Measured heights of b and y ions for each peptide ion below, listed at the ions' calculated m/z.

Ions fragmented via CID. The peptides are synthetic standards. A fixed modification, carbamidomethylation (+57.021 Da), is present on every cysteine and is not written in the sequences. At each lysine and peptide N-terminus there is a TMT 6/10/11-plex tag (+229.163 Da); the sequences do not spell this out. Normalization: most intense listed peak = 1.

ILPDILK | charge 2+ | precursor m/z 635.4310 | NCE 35
{"mz": 343.254, "i": 0.50} [b1]
{"mz": 376.276, "i": 0.27} [y1]
{"mz": 407.765, "i": 0.01} [y5++]
{"mz": 456.338, "i": 0.68} [b2]
{"mz": 464.307, "i": 0.02} [y6++]
{"mz": 489.360, "i": 0.11} [y2]
{"mz": 553.391, "i": 0.01} [b3]
{"mz": 602.444, "i": 0.47} [y3]
{"mz": 668.418, "i": 0.36} [b4]
{"mz": 717.471, "i": 0.03} [y4]
{"mz": 781.502, "i": 0.07} [b5]
{"mz": 814.524, "i": 1.00} [y5]
{"mz": 894.586, "i": 0.10} [b6]
{"mz": 927.608, "i": 0.58} [y6]

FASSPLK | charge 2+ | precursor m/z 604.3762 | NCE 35
{"mz": 376.276, "i": 0.43} [y1]
{"mz": 377.239, "i": 0.51} [b1]
{"mz": 448.276, "i": 0.43} [b2]
{"mz": 489.360, "i": 0.06} [y2]
{"mz": 535.308, "i": 0.36} [b3]
{"mz": 586.413, "i": 1.00} [y3]
{"mz": 622.340, "i": 0.41} [b4]
{"mz": 673.445, "i": 0.35} [y4]
{"mz": 719.393, "i": 0.01} [b5]
{"mz": 760.477, "i": 0.54} [y5]
{"mz": 831.514, "i": 0.68} [y6]
{"mz": 832.477, "i": 0.49} [b6]

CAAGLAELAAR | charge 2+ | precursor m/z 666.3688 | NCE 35
{"mz": 246.156, "i": 0.03} [y2]
{"mz": 315.682, "i": 0.02} [y6++]
{"mz": 317.193, "i": 0.04} [y3]
{"mz": 390.201, "i": 0.41} [b1]
{"mz": 430.277, "i": 0.69} [y4]
{"mz": 461.238, "i": 0.26} [b2]
{"mz": 532.275, "i": 0.31} [b3]
{"mz": 559.320, "i": 0.07} [y5]
{"mz": 589.297, "i": 0.24} [b4]
{"mz": 630.357, "i": 0.20} [y6]
{"mz": 702.381, "i": 0.40} [b5]
{"mz": 743.441, "i": 0.06} [y7]
{"mz": 773.418, "i": 0.27} [b6]
{"mz": 800.462, "i": 0.38} [y8]
{"mz": 871.500, "i": 0.39} [y9]
{"mz": 902.460, "i": 1.00} [b7]
{"mz": 942.537, "i": 0.58} [y10]
{"mz": 1015.544, "i": 0.22} [b8]
{"mz": 1086.582, "i": 0.24} [b9]
{"mz": 1157.619, "i": 0.24} [b10]

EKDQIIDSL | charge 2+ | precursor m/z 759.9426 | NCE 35
{"mz": 359.213, "i": 0.01} [b1]
{"mz": 480.282, "i": 0.10} [b4++]
{"mz": 536.824, "i": 0.19} [b5++]
{"mz": 593.366, "i": 0.19} [b6++]
{"mz": 650.879, "i": 1.00} [b7++]
{"mz": 688.388, "i": 0.02} [y6]
{"mz": 694.395, "i": 0.12} [b8++]
{"mz": 716.471, "i": 0.01} [b2]
{"mz": 831.498, "i": 0.10} [b3]
{"mz": 959.556, "i": 0.01} [b4]
{"mz": 1072.640, "i": 0.02} [b5]
{"mz": 1160.672, "i": 0.01} [y8]

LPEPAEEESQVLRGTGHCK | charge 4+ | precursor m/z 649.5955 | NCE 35
{"mz": 337.186, "i": 0.04} [y3++]
{"mz": 343.254, "i": 0.10} [b1]
{"mz": 348.857, "i": 0.01} [y7+++]
{"mz": 365.697, "i": 0.03} [y4++]
{"mz": 376.276, "i": 0.14} [y1]
{"mz": 386.552, "i": 0.01} [y8+++]
{"mz": 416.221, "i": 0.02} [y5++]
{"mz": 419.575, "i": 0.02} [y9+++]
{"mz": 444.732, "i": 0.03} [y6++]
{"mz": 462.261, "i": 0.02} [y10+++]
{"mz": 491.272, "i": 0.11} [y11+++]
{"mz": 522.782, "i": 0.08} [y7++]
{"mz": 534.286, "i": 0.09} [y12+++]
{"mz": 536.306, "i": 0.20} [y2]
{"mz": 569.350, "i": 0.46} [b3]
{"mz": 577.300, "i": 0.13} [y13+++]
{"mz": 579.324, "i": 0.22} [y8++]
{"mz": 620.314, "i": 0.15} [y14+++]
{"mz": 628.858, "i": 1.00} [y9++]
{"mz": 643.993, "i": 0.03} [y15+++]
{"mz": 666.402, "i": 0.02} [b4]
{"mz": 673.365, "i": 0.05} [y3]
{"mz": 676.344, "i": 0.23} [y16+++]
{"mz": 687.359, "i": 0.09} [b17+++]
{"mz": 692.888, "i": 0.14} [y10++]
{"mz": 730.387, "i": 0.06} [y4]
{"mz": 736.404, "i": 0.49} [y11++]
{"mz": 737.440, "i": 0.26} [b5]
{"mz": 740.702, "i": 0.08} [b18+++]
{"mz": 751.709, "i": 0.18} [y18+++]
{"mz": 800.925, "i": 0.23} [y12++]
{"mz": 831.434, "i": 0.03} [y5]
{"mz": 854.459, "i": 0.04} [b13++]
{"mz": 865.446, "i": 0.22} [y13++]
{"mz": 866.482, "i": 0.19} [b6]
{"mz": 882.970, "i": 0.02} [b14++]
{"mz": 888.456, "i": 0.04} [y6]
{"mz": 929.968, "i": 0.13} [y14++]
{"mz": 933.494, "i": 0.05} [b15++]
{"mz": 962.005, "i": 0.08} [b16++]
{"mz": 965.486, "i": 0.04} [y15++]
{"mz": 995.525, "i": 0.05} [b7]
{"mz": 1014.013, "i": 0.02} [y16++]
{"mz": 1030.534, "i": 0.02} [b17++]
{"mz": 1124.567, "i": 0.03} [b8]
{"mz": 1127.060, "i": 0.01} [y18++]

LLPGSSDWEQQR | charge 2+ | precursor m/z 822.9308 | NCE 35
{"mz": 303.178, "i": 0.01} [y2]
{"mz": 343.254, "i": 0.51} [b1]
{"mz": 431.236, "i": 0.10} [y3]
{"mz": 456.338, "i": 0.61} [b2]
{"mz": 553.391, "i": 0.01} [b3]
{"mz": 560.279, "i": 0.01} [y4]
{"mz": 595.265, "i": 0.03} [y10++]
{"mz": 610.413, "i": 0.03} [b4]
{"mz": 651.807, "i": 0.03} [y11++]
{"mz": 697.445, "i": 0.04} [b5]
{"mz": 746.358, "i": 0.77} [y5]
{"mz": 784.477, "i": 0.03} [b6]
{"mz": 861.385, "i": 0.03} [y6]
{"mz": 899.504, "i": 0.55} [b7]
{"mz": 948.417, "i": 0.03} [y7]
{"mz": 1035.449, "i": 0.03} [y8]
{"mz": 1085.583, "i": 0.05} [b8]
{"mz": 1092.470, "i": 0.05} [y9]
{"mz": 1189.523, "i": 1.00} [y10]
{"mz": 1214.625, "i": 0.12} [b9]
{"mz": 1302.607, "i": 0.20} [y11]
{"mz": 1342.684, "i": 0.03} [b10]
{"mz": 1470.743, "i": 0.05} [b11]

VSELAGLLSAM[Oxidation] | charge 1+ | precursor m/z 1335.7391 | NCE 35
{"mz": 416.271, "i": 0.02} [b2]
{"mz": 545.313, "i": 0.15} [b3]
{"mz": 658.397, "i": 0.19} [b4]
{"mz": 729.434, "i": 0.31} [b5]
{"mz": 786.456, "i": 0.40} [b6]
{"mz": 791.433, "i": 0.01} [y8]
{"mz": 899.540, "i": 0.85} [b7]
{"mz": 1007.508, "i": 0.02} [y10]
{"mz": 1012.624, "i": 1.00} [b8]
{"mz": 1099.656, "i": 0.50} [b9]
{"mz": 1170.693, "i": 0.19} [b10]

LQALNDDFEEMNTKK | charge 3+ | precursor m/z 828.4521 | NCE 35
{"mz": 343.254, "i": 0.15} [b1]
{"mz": 376.276, "i": 0.25} [y1]
{"mz": 471.313, "i": 0.20} [b2]
{"mz": 474.816, "i": 0.10} [y4++]
{"mz": 540.336, "i": 0.30} [y5++]
{"mz": 542.350, "i": 0.15} [b3]
{"mz": 604.857, "i": 0.20} [y6++]
{"mz": 655.434, "i": 0.25} [b4]
{"mz": 669.379, "i": 0.10} [y7++]
{"mz": 733.534, "i": 0.20} [y2]
{"mz": 742.913, "i": 1.00} [y8++]
{"mz": 769.477, "i": 0.15} [b5]
{"mz": 800.426, "i": 0.85} [y9++]
{"mz": 834.581, "i": 0.05} [y3]
{"mz": 857.940, "i": 0.10} [y10++]
{"mz": 884.504, "i": 0.30} [b6]
{"mz": 914.961, "i": 0.25} [y11++]
{"mz": 948.624, "i": 0.10} [y4]
{"mz": 971.503, "i": 0.30} [y12++]
{"mz": 999.531, "i": 0.50} [b7]
{"mz": 1007.022, "i": 0.30} [y13++]
{"mz": 1054.540, "i": 0.20} [b14++]
{"mz": 1071.051, "i": 0.20} [y14++]
{"mz": 1079.665, "i": 0.10} [y5]
{"mz": 1146.599, "i": 0.10} [b8]
{"mz": 1208.707, "i": 0.10} [y6]
{"mz": 1275.642, "i": 0.10} [b9]
{"mz": 1404.684, "i": 0.10} [b10]

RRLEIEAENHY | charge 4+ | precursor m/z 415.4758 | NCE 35
{"mz": 182.081, "i": 0.06} [y1]
{"mz": 219.157, "i": 0.01} [b3+++]
{"mz": 262.171, "i": 0.15} [b4+++]
{"mz": 271.690, "i": 0.02} [b2++]
{"mz": 299.866, "i": 0.02} [b5+++]
{"mz": 319.140, "i": 0.02} [y2]
{"mz": 328.232, "i": 0.02} [b3++]
{"mz": 342.880, "i": 0.34} [b6+++]
{"mz": 366.559, "i": 0.96} [b7+++]
{"mz": 381.656, "i": 0.02} [y6++]
{"mz": 386.271, "i": 0.03} [b1]
{"mz": 392.753, "i": 0.05} [b4++]
{"mz": 409.573, "i": 1.00} [b8+++]
{"mz": 433.183, "i": 0.03} [y3]
{"mz": 438.198, "i": 0.02} [y7++]
{"mz": 447.588, "i": 0.23} [b9+++]
{"mz": 449.295, "i": 0.02} [b5++]
{"mz": 493.274, "i": 0.17} [b10+++]
{"mz": 502.720, "i": 0.01} [y8++]
{"mz": 513.817, "i": 0.19} [b6++]
{"mz": 542.372, "i": 0.04} [b2]
{"mz": 549.335, "i": 0.44} [b7++]
{"mz": 562.226, "i": 0.01} [y4]
{"mz": 613.856, "i": 0.10} [b8++]
{"mz": 633.263, "i": 0.03} [y5]
{"mz": 670.878, "i": 0.24} [b9++]

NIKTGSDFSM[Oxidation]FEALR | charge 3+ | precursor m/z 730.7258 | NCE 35
{"mz": 587.845, "i": 1.00} [b7++]
{"mz": 661.379, "i": 0.14} [b8++]
{"mz": 704.895, "i": 0.14} [b9++]
{"mz": 916.469, "i": 0.29} [b12++]
{"mz": 951.987, "i": 0.43} [b13++]
{"mz": 1008.529, "i": 0.14} [b14++]
{"mz": 1016.487, "i": 0.43} [y8]

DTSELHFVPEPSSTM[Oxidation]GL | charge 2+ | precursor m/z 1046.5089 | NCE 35
{"mz": 345.197, "i": 0.05} [b1]
{"mz": 446.245, "i": 0.02} [b2]
{"mz": 524.238, "i": 0.01} [y5]
{"mz": 533.277, "i": 0.01} [b3]
{"mz": 579.803, "i": 0.02} [b8++]
{"mz": 628.330, "i": 0.02} [b9++]
{"mz": 662.319, "i": 0.11} [b4]
{"mz": 692.851, "i": 0.02} [b10++]
{"mz": 708.323, "i": 0.32} [y7]
{"mz": 715.853, "i": 0.01} [y13++]
{"mz": 775.404, "i": 0.17} [b5]
{"mz": 780.374, "i": 0.01} [y14++]
{"mz": 784.893, "i": 0.02} [b12++]
{"mz": 828.409, "i": 0.02} [b13++]
{"mz": 837.366, "i": 0.02} [y8]
{"mz": 874.414, "i": 0.03} [y16++]
{"mz": 878.933, "i": 0.02} [b14++]
{"mz": 912.462, "i": 0.27} [b6]
{"mz": 934.419, "i": 0.65} [y9]
{"mz": 952.451, "i": 0.04} [b15++]
{"mz": 980.962, "i": 0.10} [b16++]
{"mz": 1033.487, "i": 0.08} [y10]
{"mz": 1059.531, "i": 0.43} [b7]
{"mz": 1158.599, "i": 1.00} [b8]
{"mz": 1180.555, "i": 0.03} [y11]
{"mz": 1255.652, "i": 0.02} [b9]
{"mz": 1317.614, "i": 0.04} [y12]
{"mz": 1384.695, "i": 0.23} [b10]
{"mz": 1430.698, "i": 0.02} [y13]
{"mz": 1747.821, "i": 0.02} [y16]